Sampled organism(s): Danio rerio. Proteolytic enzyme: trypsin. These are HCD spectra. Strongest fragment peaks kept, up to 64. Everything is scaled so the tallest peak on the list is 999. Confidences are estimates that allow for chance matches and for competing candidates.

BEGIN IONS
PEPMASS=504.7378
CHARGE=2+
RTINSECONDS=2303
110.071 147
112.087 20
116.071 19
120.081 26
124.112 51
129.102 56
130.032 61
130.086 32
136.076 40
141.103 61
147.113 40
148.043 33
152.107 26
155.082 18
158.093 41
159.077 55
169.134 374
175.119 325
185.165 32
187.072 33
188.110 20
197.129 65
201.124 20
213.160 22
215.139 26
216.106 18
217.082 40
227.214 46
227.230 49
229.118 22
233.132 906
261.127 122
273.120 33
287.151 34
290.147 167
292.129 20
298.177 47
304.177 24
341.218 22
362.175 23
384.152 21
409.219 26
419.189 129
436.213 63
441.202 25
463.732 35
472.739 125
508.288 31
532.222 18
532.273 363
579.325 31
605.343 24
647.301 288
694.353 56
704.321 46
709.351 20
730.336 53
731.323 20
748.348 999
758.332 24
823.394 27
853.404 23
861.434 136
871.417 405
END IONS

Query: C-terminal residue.
R, arginine.

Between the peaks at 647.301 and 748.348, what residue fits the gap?
The peaks are 101.047 apart, matching threonine (T) with residue mass 101.048.

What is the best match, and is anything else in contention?
- M(ox)ITDLEDR (99%)

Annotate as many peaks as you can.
{"R-NH3 immonium": 112.09, "y1-NH3": 158.09, "y1": 175.12, "b2-CH4SO": 197.13, "internal-DL-CO": 201.12, "internal-IT": 215.14, "internal-TD": 217.08, "internal-DL": 229.12, "a2": 233.13, "b2": 261.13, "y2-NH3": 273.12, "y2": 290.15, "b3-CH4SO": 298.18, "b3": 362.18, "y3": 419.19, "precursor-CH4SO^2+": 472.74, "y4": 532.27, "y5": 647.30, "y6-H2O": 730.34, "y6-NH3": 731.32, "y6": 748.35, "y7": 861.43}

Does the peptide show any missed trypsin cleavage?
The peptide contains none.

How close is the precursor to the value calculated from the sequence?
The computed m/z is 504.7370; the error is therefore +1.7 ppm.

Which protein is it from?
Myosin-9a isoform X1 (myh9a, A0A8M2BD16), residues 1032 to 1039; it is shared, with other genes numbering 1.

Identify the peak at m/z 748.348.
The m/z 748.348 peak is y6, meaning the last 6 residues (TDLEDR), charge 1+.